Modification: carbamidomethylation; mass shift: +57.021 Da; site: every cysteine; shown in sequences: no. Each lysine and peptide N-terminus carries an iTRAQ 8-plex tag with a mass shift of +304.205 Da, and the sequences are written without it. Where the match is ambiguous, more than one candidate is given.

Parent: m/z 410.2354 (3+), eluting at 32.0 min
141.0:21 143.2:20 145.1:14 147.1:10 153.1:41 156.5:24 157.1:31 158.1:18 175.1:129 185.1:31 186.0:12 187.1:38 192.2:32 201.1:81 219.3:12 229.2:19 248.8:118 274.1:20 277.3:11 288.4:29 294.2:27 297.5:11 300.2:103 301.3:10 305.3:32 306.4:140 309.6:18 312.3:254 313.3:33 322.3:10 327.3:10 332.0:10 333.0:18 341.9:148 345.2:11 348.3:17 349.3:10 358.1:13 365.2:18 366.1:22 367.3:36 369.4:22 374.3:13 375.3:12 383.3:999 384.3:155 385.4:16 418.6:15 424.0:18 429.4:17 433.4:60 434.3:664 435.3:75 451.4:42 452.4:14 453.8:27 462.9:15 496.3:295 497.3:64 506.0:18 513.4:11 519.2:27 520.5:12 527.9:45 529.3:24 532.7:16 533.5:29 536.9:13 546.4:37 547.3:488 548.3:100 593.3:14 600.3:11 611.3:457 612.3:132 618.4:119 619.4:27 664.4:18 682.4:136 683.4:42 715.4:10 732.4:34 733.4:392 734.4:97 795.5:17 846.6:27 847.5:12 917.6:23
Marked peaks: y_1 at 175.1, y_3++ at 192.2, y_4++ at 248.8, y_2-H2O at 294.2, y_5++ at 306.4, y_2 at 312.3, y_6++ at 341.9, b_4++ at 367.3, y_3 at 383.3, y_3 isotope at 384.3, b_1 at 434.3, b_1 isotope at 435.3, y_4 at 496.3, y_4 isotope at 497.3, b_7++ at 527.9, b_2-H2O at 529.3, b_2 at 547.3, b_2 isotope at 548.3, y_5 at 611.3, y_5 isotope at 612.3, b_3 at 618.4, b_3 isotope at 619.4, y_6 at 682.4, y_6 isotope at 683.4, b_4 at 733.4, b_4 isotope at 734.4, b_5 at 846.6, b_5 isotope at 847.5, b_6 at 917.6
Sequence: ELADIAHR
P(correct): 99%
Mods: only the fixed ones
Formula: C46[13C]7H89N16[15N]O16
Calculated mass: 1227.6878 Da
Explained intensity: 80%
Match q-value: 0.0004
Order not shown by the fragments: none

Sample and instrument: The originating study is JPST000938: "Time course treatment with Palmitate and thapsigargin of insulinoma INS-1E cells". Sampled organism(s): Rattus rattus. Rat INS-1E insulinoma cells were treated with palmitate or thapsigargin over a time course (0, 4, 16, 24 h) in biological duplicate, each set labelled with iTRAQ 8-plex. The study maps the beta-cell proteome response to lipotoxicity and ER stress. Cleaved with trypsin. Setup: LTQ Orbitrap Velos, CID. Fragments were measured at unit resolution, so match them within 0.5 m/z.